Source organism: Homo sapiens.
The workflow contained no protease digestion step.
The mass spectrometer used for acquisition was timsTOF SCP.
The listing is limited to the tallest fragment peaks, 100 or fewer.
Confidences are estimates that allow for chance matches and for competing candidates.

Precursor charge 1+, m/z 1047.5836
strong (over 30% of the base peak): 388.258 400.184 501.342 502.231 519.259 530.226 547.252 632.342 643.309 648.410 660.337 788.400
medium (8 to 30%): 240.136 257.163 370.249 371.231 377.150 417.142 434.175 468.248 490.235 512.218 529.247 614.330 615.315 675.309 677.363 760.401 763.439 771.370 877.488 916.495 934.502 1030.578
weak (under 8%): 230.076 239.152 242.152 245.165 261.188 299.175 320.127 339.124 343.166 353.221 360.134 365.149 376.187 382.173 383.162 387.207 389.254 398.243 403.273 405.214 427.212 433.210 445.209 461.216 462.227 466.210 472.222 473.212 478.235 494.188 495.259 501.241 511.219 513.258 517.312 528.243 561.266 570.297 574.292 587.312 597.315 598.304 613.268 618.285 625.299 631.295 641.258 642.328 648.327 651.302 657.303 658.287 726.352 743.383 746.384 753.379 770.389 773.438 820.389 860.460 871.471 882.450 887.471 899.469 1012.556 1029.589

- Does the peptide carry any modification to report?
  The answer is no.

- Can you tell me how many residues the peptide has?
  It contains 9 residues.

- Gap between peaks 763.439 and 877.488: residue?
  The residue matching the gap of 114.049 is asparagine (N), residue mass 114.043.

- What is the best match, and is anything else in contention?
  GLNDFIQKI
How sure: very strong

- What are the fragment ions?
  547.25 b5, 660.34 b6, 519.26 a5, 632.34 a6, 788.40 b7, 530.23 b5-NH3, 400.18 b4, 648.41 y5, 388.26 y3, 501.34 y4, 643.31 b6-NH3, 377.15 int NDF, 370.25 y3-H2O, 763.44 y6, 877.49 y7, 490.24 int LNDF, 760.40 a7, 771.37 b7-NH3, 916.50 b8, 529.25 b5-H2O, 257.16 a3, 1029.59 precursor-H2O, 642.33 b6-H2O, 382.17 b4-H2O, 860.46 y7-NH3, 899.47 b8-NH3, 517.31 int FIQK, 770.39 b7-H2O, 242.15 int IQ, 343.17 int LND, 383.16 b4-NH3, 376.19 int DFI, 230.08 int ND

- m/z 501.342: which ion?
  You are looking at y4 at m/z 501.342, which corresponds to the last 4 residues (IQKI), charge 1+.

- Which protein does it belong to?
  Serine/threonine-protein kinase Sgk1 (SGK1, O00141), residues 34 to 42.

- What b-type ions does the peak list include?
  b4, b5, b6, b7 and b8.